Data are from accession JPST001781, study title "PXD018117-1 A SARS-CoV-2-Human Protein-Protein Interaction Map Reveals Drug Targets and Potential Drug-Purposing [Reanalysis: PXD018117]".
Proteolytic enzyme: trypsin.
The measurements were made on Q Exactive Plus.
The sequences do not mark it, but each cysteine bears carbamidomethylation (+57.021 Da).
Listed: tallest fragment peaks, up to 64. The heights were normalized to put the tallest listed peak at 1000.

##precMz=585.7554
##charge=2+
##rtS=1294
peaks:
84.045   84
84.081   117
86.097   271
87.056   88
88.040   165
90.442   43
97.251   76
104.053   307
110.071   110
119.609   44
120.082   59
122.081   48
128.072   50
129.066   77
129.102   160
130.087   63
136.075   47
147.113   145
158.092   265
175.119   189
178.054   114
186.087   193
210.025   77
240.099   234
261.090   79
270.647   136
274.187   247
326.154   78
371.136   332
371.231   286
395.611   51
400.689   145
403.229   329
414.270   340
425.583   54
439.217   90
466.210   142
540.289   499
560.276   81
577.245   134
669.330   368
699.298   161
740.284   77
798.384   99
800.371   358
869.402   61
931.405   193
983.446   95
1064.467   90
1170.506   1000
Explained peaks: 1170.506 -> prec; 540.289 -> y4; 669.330 -> y5; 800.371 -> y6; 371.136 -> b3; 403.229 -> y3; 104.053 -> M immonium; 158.092 -> y1-NH3; 274.187 -> y2; 240.099 -> b2; 931.405 -> y7; 175.119 -> y1; 400.689 -> y6++; 466.210 -> y7++; 270.647 -> y4++; 577.245 -> prec-NH3++; 110.071 -> H immonium; 84.045 -> a1; 261.090 -> int(ME)
First choice: (pyro)-QQMMEHEVR
Conf.: 0.99
Modifications: cyclisation to pyroglutamate on the N-terminus; Error: +0.4 ppm; Intensity explained: 60%; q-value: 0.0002